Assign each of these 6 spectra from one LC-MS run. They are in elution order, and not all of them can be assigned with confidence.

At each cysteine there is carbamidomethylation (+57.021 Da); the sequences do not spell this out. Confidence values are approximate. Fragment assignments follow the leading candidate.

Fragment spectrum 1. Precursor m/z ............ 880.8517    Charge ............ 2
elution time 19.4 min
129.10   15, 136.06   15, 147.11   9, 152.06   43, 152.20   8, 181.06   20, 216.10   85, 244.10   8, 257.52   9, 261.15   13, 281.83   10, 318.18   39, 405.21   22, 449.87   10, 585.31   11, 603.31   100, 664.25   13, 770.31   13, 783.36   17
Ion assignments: 147.11 -> y1 +K; 261.15 -> y3 +GG; 318.18 -> y4 +G; 405.21 -> y5 +S; 603.31 -> y7 +PT; 770.31 -> y8 +S[Phospho]; 216.10 -> b2 +SQ; 129.10 -> y1-H2O
Peptide call: SQSSDTEQQS[Phospho]PTSGGGK - 0.90
Error: -0.5 ppm | Bonds covered: 7 of 16 | Protein match: Eukaryotic translation initiation factor 4B (EIF4B, P23588)

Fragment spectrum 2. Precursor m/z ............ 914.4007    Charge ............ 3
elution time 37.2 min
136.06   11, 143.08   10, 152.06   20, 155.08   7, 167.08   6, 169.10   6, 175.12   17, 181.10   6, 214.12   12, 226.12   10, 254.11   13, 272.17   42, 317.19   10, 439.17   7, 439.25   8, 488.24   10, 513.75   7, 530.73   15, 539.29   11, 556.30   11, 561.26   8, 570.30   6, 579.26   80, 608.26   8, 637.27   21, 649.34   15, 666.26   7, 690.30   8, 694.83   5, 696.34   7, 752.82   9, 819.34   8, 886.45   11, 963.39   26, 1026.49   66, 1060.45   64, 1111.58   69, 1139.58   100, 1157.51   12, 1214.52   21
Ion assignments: 175.12 -> y1 +R; 272.17 -> y2 +P; 439.17 -> y3 +S[Phospho]; 637.27 -> y5 +PT; 666.26 -> y13^2; 1157.51 -> y23^2; 1026.49 -> b11; 513.75 -> b11^2; 1139.58 -> b12 +I; 570.30 -> b12^2; 539.29 -> y5-H3PO4; 752.82 -> y16-H3PO4^2; 155.08 -> b2-H2O; 226.12 -> b3-H2O; 1111.58 -> a12
Peptide call: ATASPRPSSGNIPSSPTAS[Phospho]GGGSPTS[Phospho]PR - 0.40 or ATASPRPSSGNIPSSPTASGGGS[Phospho]PTS[Phospho]PR - 0.30 or ATASPRPSSGNIPSSPT[Phospho]ASGGGSPTS[Phospho]PR - 0.10 or ATASPRPSSGNIPSS[Phospho]PTASGGGSPTS[Phospho]PR - 0.05
Too few site-determining ions to place the modification firmly.
Protein match: Bridging integrator 2 (BIN2, Q9UBW5)

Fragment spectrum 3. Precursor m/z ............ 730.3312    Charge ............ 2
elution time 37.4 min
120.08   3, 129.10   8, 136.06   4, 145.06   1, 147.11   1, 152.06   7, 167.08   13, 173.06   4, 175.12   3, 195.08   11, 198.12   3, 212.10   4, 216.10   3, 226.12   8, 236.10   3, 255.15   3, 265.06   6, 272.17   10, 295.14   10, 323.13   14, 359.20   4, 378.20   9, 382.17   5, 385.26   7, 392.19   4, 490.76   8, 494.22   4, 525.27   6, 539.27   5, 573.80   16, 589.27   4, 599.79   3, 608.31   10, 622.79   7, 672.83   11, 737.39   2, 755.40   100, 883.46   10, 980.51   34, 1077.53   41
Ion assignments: 175.12 -> y1 +R; 272.17 -> y2 +P; 385.26 -> y3 +L; 755.40 -> y7; 378.20 -> y7^2; 883.46 -> y8 +Q; 980.51 -> y9 +P; 490.76 -> y9^2; 622.79 -> y11^2 +PS[Phospho]; 216.10 -> b3 +AGS; 255.15 -> y2-NH3; 737.39 -> y7-H2O; 525.27 -> y10-H3PO4^2; 573.80 -> y11-H3PO4^2; 295.14 -> b4-H2O; 382.17 -> b5-H3PO4; 145.06 -> int. GS; 198.12 -> int. PQ-CO; 226.12 -> int. PQ; 265.06 -> int. PS[Phospho]
Peptide call: AGSPS[Phospho]PQPSGELPR - 0.99
Error: -1.8 ppm | Bonds covered: 7 of 13 | Protein match: Rho GTPase-activating protein 45 (ARHGAP45, Q92619)

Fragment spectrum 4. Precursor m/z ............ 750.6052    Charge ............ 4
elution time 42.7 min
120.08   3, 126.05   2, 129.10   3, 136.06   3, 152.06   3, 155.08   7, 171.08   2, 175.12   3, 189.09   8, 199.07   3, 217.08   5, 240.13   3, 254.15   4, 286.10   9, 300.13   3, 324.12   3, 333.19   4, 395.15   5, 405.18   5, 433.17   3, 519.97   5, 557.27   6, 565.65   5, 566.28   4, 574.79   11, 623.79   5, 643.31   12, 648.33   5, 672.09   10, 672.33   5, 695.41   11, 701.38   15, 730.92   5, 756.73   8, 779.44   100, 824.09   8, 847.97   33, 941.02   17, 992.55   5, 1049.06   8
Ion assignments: 175.12 -> y1 +R; 695.41 -> y6; 992.55 -> y9 +PAE; 730.92 -> y13^2; 779.44 -> y14^2 +P; 519.97 -> y14^3; 847.97 -> y15^2 +H; 565.65 -> y15^3; 941.02 -> y17^2 +SV; 1049.06 -> y19^2 +SE; 756.73 -> y21^3 +GN; 217.08 -> b2 +SE; 199.07 -> b2-H2O; 286.10 -> b3-H3PO4; 433.17 -> b4-H3PO4; 120.08 -> immonium F
Peptide call: SES[Phospho]FSNGNSESVHPALQRPAEPQVPVR - 0.60 or SESFS[Phospho]NGNSESVHPALQRPAEPQVPVR - 0.15 or S[Phospho]ESFSNGNSESVHPALQRPAEPQVPVR - 0.10
Too few site-determining ions to place the modification firmly.
Protein match: Mitogen-activated protein kinase kinase kinase kinase 4 (MAP4K4, O95819)

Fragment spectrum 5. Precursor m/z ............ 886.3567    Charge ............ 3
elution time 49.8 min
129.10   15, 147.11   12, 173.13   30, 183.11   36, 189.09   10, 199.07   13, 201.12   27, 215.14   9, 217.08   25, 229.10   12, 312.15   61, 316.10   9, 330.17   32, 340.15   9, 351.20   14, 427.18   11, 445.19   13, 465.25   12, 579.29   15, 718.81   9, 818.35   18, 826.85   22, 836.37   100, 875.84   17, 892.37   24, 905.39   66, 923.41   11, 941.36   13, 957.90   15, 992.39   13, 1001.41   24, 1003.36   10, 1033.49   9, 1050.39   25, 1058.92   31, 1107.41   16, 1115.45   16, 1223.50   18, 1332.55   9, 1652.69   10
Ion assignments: 147.11 -> y1 +K; 351.20 -> y3 +GF; 465.25 -> y4 +N; 579.29 -> y5 +N; 836.37 -> y7 +PC; 1003.36 -> y8 +S[Phospho]; 1332.55 -> y11 +NSK; 875.84 -> y15^2; 941.36 -> y16^2 +M; 1050.39 -> y18^2 +SM; 201.12 -> b2 +IS; 330.17 -> b3 +E; 129.10 -> y1-H2O; 905.39 -> y8-H3PO4; 1033.49 -> y9-H3PO4; 718.81 -> y13-H3PO4^2; 1652.69 -> y15-H3PO4; 826.85 -> y15-H3PO4^2; 892.37 -> y16-H3PO4^2; 957.90 -> y17-H3PO4^2; 1001.41 -> y18-H3PO4^2; 1058.92 -> y19-H3PO4^2; 1115.45 -> y20-H3PO4^2; 1223.50 -> y22-H3PO4^2; 183.11 -> b2-H2O; 312.15 -> b3-H2O; 173.13 -> a2; 189.09 -> int. SE-CO; 199.07 -> int. SE-H2O; 217.08 -> int. SE; 445.19 -> int. SELD
Peptide call: ISELDSMMSESDNSKS[Phospho]PCNNGFK - 0.95
Error: -0.4 ppm | Bonds covered: 12 of 22 | Protein match: ORC ubiquitin ligase 1 (OBI1, Q5W0B1)

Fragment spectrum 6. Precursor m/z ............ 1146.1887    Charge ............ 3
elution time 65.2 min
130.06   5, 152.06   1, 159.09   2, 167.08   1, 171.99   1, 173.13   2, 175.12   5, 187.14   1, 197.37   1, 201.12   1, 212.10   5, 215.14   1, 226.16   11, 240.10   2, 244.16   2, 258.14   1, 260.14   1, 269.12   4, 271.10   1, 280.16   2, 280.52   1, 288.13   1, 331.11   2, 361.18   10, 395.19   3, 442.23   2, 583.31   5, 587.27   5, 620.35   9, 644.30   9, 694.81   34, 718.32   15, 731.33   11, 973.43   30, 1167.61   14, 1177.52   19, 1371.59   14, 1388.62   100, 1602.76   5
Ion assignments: 175.12 -> y1 +R; 361.18 -> y3 +GE; 587.27 -> y5 +PE; 644.30 -> y6 +G; 731.33 -> y7 +S; 973.43 -> y10 +GGQ; 1177.52 -> y12 +GF; 1388.62 -> y14 +PN; 694.81 -> y14^2; 1602.76 -> y16 +TL; 288.13 -> b2 +WT; 1371.59 -> y14-NH3; 260.14 -> a2; 173.13 -> int. LS-CO; 187.14 -> int. TL-CO; 201.12 -> int. LS; 212.10 -> int. PN; 215.14 -> int. TL; 226.16 -> int. PK; 258.14 -> int. SGL; 269.12 -> int. PNG; 583.31 -> int. PDSGLL; 718.32 -> int. PKS[Phospho]PLD; 159.09 -> immonium W
Peptide call: WTPKS[Phospho]PLDPDSGLLSCTLPNGFGGQSGPEGER - 0.70 or WTPKSPLDPDS[Phospho]GLLSCTLPNGFGGQSGPEGER - 0.10 or WTPKSPLDPDSGLLS[Phospho]CTLPNGFGGQSGPEGER - 0.10
Too few site-determining ions to place the modification firmly.
Protein match: Sentrin-specific protease 3 (SENP3, Q9H4L4)

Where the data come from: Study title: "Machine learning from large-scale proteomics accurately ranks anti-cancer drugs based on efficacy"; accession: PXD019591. Biological source: Homo sapiens. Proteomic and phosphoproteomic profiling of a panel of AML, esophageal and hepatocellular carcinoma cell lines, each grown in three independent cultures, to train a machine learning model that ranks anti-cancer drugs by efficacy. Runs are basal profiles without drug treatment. Sample conditions: material: cancer cell line. Protein cleavage by trypsin. These spectra were measured on Q Exactive Plus.